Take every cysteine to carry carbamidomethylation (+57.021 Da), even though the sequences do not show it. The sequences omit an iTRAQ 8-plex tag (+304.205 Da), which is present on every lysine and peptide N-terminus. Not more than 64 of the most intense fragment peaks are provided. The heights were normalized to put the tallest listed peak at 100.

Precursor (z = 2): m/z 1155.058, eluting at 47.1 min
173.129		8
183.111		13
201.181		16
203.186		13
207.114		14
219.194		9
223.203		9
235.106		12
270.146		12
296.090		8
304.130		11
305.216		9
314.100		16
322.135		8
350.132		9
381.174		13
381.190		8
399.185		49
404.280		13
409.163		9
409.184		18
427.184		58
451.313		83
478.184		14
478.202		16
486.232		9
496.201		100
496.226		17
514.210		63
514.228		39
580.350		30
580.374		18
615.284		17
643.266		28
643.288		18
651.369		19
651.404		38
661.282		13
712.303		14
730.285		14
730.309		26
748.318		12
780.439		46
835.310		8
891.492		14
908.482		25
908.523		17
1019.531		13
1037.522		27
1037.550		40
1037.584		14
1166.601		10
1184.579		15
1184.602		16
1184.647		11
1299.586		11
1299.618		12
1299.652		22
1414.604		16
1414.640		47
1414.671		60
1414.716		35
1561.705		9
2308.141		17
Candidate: VSADYSPCDDDAEEK (prob. 99%)
Mods: only the fixed ones | Elemental formula: C82[13C]14H149N23[15N]2O38S | Share of listed intensity explained: 16% | Species: Arachis hypogaea | Precursor neutral mass: 2308.101 Da | Order not fixed by the main ion series: S2-P7, A12-E13
Labelled peaks: 451.31: y1, 580.35: y2, 780.44: y4, 643.29: y8^2, 404.28: b1, 1184.58: b8, 1299.59: b9, 1414.60: b10

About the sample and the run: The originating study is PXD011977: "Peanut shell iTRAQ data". Sample organism: Arachis hypogaea. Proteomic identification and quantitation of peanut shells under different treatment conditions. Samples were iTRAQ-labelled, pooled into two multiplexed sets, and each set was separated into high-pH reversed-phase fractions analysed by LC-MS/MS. The sample: run type: fraction series; material: shell; extract: high-pH reversed-phase peptide fraction; itraq channels: mixed treatment conditions. The proteins underwent trypsin digestion. The instrument was TripleTOF 5600.